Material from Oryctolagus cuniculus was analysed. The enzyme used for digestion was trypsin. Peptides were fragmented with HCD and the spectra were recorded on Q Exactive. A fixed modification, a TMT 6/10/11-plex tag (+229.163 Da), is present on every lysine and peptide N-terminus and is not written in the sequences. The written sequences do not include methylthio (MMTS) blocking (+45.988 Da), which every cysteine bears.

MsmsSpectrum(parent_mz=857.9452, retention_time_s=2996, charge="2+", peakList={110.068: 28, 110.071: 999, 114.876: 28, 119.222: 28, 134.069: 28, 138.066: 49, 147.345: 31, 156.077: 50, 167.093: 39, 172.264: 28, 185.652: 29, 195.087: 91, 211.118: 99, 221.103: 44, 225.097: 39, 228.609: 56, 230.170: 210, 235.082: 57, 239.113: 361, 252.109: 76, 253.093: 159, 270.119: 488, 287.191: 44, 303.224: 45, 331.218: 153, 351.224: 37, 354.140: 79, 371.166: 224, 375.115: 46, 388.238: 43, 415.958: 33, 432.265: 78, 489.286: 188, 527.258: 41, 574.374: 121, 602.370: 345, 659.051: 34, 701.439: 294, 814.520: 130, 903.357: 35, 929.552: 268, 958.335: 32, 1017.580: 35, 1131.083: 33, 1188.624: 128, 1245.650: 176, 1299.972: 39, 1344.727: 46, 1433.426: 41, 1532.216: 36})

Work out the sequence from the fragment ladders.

The neutral mass of the precursor (m/z 857.9452, 2+) is 1713.876 Da.

y ions, from the C-terminus, starting at water plus a proton (19.018):
y2 270.119: +251.101 = a mass that would fit H + N
y3 371.166: +101.047 = T
y? 527.258: +156.092 = a mass that would fit R, or G + V
Subtract the last y ion from the whole peptide (MH+): 1187.63 = unidentified residues

The b ladder begins at 1.007 (a proton) and is read from the N-terminus:
b1 331.218: +330.211 = T with the terminal +229.16
b2 432.265: +101.047 = T
b3 489.286: +57.021 = G
b4 602.370: +113.084 = L/I
b5 701.439: +99.069 = V
b6 814.520: +113.081 = L/I
b7 929.552: +115.032 = D
b? 1188.624: +259.072 = unidentified residues
b? 1245.650: +57.026 = G
b? 1344.727: +99.077 = V
From: last b ion; to: whole peptide (MH+ - H2O); difference: 352.15 = unidentified residues

That gives TTGLVLD<259.072>GVT<251.101>; these steps do not settle the rest. Each L may be isoleucine.

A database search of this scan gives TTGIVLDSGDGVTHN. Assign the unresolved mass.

259.072 = SGD (calculated 259.080)
251.101 = HN (calculated 251.102)
The peptide's calculated mass is 1713.874 Da.

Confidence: 99%
Interpreted peaks: 270.119 = y(2) | 371.166 = y(3) | 527.258 = y(5) | 331.218 = b(1) | 432.265 = b(2) | 489.286 = b(3) | 602.370 = b(4) | 701.439 = b(5) | 814.520 = b(6) | 929.552 = b(7) | 1188.624 = b(10) | 1245.650 = b(11) | 1344.727 = b(12) | 252.109 = y(2)-H2O | 253.093 = y(2)-NH3 | 354.140 = y(3)-NH3 | 303.224 = a(1) | 574.374 = a(4) | 211.118 = internal TH-CO | 221.103 = internal TH-H2O | 239.113 = internal TH | 375.115 = internal DSGD | 110.071 = H immonium | 230.170 = tag ion